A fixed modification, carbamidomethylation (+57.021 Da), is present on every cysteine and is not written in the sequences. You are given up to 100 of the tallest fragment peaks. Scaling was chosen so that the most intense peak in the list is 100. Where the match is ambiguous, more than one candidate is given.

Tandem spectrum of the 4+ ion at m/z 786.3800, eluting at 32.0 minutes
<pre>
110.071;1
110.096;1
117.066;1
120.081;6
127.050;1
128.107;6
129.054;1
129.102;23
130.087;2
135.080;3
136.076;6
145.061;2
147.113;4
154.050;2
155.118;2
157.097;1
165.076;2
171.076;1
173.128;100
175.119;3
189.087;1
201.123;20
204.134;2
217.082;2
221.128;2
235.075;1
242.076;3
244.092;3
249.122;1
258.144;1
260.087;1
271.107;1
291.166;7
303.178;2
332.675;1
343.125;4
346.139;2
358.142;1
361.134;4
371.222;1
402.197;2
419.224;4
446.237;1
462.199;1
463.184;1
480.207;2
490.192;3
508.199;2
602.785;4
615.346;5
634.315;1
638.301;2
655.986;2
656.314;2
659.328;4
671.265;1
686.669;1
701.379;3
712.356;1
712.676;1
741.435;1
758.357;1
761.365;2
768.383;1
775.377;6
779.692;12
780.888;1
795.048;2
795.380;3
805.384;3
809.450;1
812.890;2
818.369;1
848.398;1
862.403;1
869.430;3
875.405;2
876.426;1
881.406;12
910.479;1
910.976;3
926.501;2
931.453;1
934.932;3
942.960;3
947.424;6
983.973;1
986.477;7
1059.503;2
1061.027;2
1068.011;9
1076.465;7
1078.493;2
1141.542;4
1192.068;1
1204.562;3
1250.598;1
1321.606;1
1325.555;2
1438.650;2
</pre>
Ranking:
- ATKTVGSDTFYSFKYEIKEGDCPVQSGK: almost certain
Modified residues: only the fixed ones
Molecular formula: C139H212N34O47S
Monoisotopic mass: 3141.4965 Da
Mass error: -1.8 ppm
Intensity explained: 39%
Protein: Kininogen-1 (KNG1, P01042)
Location: 62-89
Neutral mass: 3141.491 Da
Order not fixed by the main ion series: A1-V5, S7-D8, Y15-E16, G20-D21, P23-V24
Peak labels: 120.081 is Imm-F; 129.102 is y1-H2O; 130.087 is y1-NH3; 136.076 is Imm-Y; 147.113 is y1; 204.134 is y2; 242.076 is internal-GSD-H2O; 258.144 is internal-TVG; 260.087 is internal-GSD; 291.166 is y3; 361.134 is internal-GSDT; 402.197 is y11 3+; 419.224 is y4; 602.785 is y11 2+; 615.346 is y6; 659.328 is y12 2+; 758.357 is y7-NH3; 761.365 is y19 3+; 775.377 is y7; 795.048 is y20 3+; 795.380 is y20 3+ 13C; 805.384 is y14 2+; 862.403 is y22 3+; 869.430 is y15 2+; 881.406 is y23 3+; 942.960 is y16 2+; 947.424 is y9; 986.477 is y17 2+; 1059.503 is y18-NH3 2+; 1068.011 is y18 2+; 1076.465 is y10; 1141.542 is y19 2+; 1192.068 is y20 2+; 1204.562 is y11; 1321.606 is y23 2+

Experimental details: The sample analysed here came from Homo sapiens. Recorded for this sample: material: urine; clinical group: healthy; extract: protein fraction (ultrafiltration retentate, digested); fraction: fraction 6; method: LC-MS/MS, Q Exactive. Fragmentation: HCD.